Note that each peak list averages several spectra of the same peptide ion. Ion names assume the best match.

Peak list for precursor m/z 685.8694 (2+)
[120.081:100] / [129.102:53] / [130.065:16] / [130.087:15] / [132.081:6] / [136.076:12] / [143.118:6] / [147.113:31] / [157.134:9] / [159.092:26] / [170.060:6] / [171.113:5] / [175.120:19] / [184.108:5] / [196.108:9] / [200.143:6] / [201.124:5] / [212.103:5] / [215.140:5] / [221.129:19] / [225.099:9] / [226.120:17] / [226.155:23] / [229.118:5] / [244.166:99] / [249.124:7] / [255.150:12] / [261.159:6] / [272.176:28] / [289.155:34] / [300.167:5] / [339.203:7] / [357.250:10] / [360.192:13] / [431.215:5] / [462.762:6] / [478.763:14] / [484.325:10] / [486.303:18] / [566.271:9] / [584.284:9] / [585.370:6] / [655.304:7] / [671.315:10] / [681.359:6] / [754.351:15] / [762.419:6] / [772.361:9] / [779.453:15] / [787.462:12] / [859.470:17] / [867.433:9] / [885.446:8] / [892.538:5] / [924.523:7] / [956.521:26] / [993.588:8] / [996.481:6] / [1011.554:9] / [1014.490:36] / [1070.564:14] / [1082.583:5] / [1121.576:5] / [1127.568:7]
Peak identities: immonium F at 120.081, y2 at 244.166, y1-H2O at 129.102, b9 at 1014.490, b2 at 289.155, y1 at 147.113, y2-H2O at 226.155, y1-NH3 at 130.087, b7-H2O at 754.351, b3 at 360.192, y7 at 787.462, b6 at 671.315, y3 at 357.250, y9 at 1011.554, int(SH) at 225.099, b8-H2O at 867.433, b7 at 772.361, b5-H2O at 566.271, b5 at 584.284, b8 at 885.446, b10 at 1127.568, y8 at 924.523, b9-H2O at 996.481, y8(2+) at 462.762, a2 at 261.159, int(TI) at 215.140, int(STIE) at 431.215, y10 at 1082.583
Candidates:
  [Formyl]-LFASHSTIELPK, probability 0.99
Bonds covered: 10 of 11 | Source protein: ATP-dependent RNA helicase DeaD (deaD, P0A9P6) | Protein positions: 524-535

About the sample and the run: This one is from Escherichia coli. Fragment ions were generated by HCD.